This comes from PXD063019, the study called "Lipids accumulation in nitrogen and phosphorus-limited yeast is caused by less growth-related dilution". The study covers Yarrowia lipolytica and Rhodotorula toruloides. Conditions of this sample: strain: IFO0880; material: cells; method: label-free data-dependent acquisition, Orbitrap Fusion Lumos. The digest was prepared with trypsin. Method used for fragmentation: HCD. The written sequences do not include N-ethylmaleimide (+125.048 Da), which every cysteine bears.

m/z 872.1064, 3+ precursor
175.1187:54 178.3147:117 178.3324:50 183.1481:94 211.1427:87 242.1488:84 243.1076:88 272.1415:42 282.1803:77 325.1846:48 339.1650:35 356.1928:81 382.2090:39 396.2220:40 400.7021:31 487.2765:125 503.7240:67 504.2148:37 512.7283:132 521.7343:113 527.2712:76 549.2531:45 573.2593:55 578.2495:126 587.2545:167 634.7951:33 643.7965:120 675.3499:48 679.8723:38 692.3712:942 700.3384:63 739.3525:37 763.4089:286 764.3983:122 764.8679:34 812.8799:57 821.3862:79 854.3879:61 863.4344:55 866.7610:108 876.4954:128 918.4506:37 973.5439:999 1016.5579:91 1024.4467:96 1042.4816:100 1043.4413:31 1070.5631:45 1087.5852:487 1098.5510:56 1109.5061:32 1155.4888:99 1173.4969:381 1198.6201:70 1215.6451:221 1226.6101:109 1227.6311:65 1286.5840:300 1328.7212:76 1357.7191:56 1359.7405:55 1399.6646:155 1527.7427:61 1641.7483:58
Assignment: VM(+15.99)LHNQDTSMILQNPLAPGSLYR
Confidence: confident, 99%
Modified residues: oxidation on M2
Theoretical neutral mass: 2613.3043 Da
Precursor error: -2.7 ppm
Share of listed intensity explained: 81%
Backbone bonds with an ion: 12 of 22
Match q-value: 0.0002
Residues the ladder does not order: V1-Q6, T8-S9, P18-Y22
Assignments: 175.12 -> y(1) | 183.15 -> internal PL-CO | 211.14 -> internal PL | 242.15 -> internal LQ | 243.11 -> internal NQ | 282.18 -> internal PLA | 325.18 -> internal NPL | 356.19 -> internal LQN | 382.21 -> y(7)^2 | 396.22 -> internal NPLA | 487.28 -> y(9)^2 | 512.73 -> b(9)-H2O^2 | 521.73 -> b(9)^2 | 578.25 -> b(10)-H2O^2 | 587.25 -> b(10)^2 | 634.80 -> b(11)-H2O^2 | 643.80 -> b(11)^2 | 675.35 -> y(6)-NH3 | 692.37 -> y(6) | 700.34 -> b(12)^2 | 739.35 -> b(6) | 763.41 -> y(7) | 812.88 -> b(14)-NH3^2 | 821.39 -> b(14)^2 | 854.39 -> b(7) | 876.50 -> y(8) | 973.54 -> y(9) | 1024.45 -> b(9)-H2O | 1070.56 -> y(10)-NH3 | 1087.59 -> y(10) | 1109.51 -> b(10)-CH4SO | 1155.49 -> b(10)-H2O | 1173.50 -> b(10) | 1198.62 -> y(11)-NH3 | 1215.65 -> y(11) | 1286.58 -> b(11) | 1328.72 -> y(12) | 1399.66 -> b(12) | 1527.74 -> b(13) | 1641.75 -> b(14)